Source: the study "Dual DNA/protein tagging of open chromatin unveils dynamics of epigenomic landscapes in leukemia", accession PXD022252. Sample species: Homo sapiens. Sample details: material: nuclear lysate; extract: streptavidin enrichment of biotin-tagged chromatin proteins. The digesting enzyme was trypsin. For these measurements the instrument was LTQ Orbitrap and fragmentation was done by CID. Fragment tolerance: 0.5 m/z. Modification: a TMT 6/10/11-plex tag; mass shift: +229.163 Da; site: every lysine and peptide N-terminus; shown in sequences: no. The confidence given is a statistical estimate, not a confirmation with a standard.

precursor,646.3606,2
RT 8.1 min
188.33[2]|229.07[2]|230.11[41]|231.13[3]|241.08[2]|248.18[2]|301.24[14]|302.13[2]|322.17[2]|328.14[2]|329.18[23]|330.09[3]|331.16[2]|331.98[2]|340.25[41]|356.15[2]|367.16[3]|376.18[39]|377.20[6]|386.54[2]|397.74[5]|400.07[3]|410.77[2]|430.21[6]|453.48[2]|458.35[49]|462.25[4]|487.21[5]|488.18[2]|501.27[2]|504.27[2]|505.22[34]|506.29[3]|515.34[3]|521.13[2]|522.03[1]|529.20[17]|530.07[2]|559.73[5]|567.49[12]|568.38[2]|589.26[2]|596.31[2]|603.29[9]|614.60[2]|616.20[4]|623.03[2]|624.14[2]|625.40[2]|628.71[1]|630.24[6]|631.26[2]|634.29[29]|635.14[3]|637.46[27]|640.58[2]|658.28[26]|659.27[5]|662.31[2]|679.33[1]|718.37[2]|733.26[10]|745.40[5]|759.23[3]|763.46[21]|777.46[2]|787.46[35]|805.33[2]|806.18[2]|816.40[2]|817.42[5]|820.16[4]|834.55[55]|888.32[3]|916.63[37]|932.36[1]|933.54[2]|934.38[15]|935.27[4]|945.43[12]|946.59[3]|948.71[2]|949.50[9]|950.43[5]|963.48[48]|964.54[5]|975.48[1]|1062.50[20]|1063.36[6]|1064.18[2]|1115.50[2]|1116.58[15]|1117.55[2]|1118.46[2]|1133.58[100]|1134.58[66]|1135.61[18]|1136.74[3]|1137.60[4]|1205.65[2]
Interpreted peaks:
ion	m/z
y1 +K	376.18
y2 +E	505.22
y3 +E	634.29
y4 +E	763.46
y5 +A	834.55
y6 +E	963.48
b1 +V	329.18
b2 +E	458.35
b3 +A	529.20
b4 +E	658.28
b5 +E	787.46
b6 +E	916.63
y2-18	487.21
y4-18	745.40
y5-17	817.42
y6-18	945.43
a1	301.24
a2	430.21
a3	501.27
precursor-18^2	637.46
y1 13C	377.20
y2 13C	506.29
b3 13C	530.07
y3 13C	635.14
b4 13C	659.27
y6-18 13C	946.59
y6 13C	964.54
Match: VEAEEEK 0.99
PTMs: only the fixed ones | Formula: C50[13C]8H96N10[15N]2O20 | Mass error: -0.5 ppm | Intensity explained: 51% | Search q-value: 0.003 | Protein match: AT-rich interactive domain-containing protein 4B (ARID4B, Q4LE39) | Protein positions: 518-524 | Neutral mass: 1290.707 Da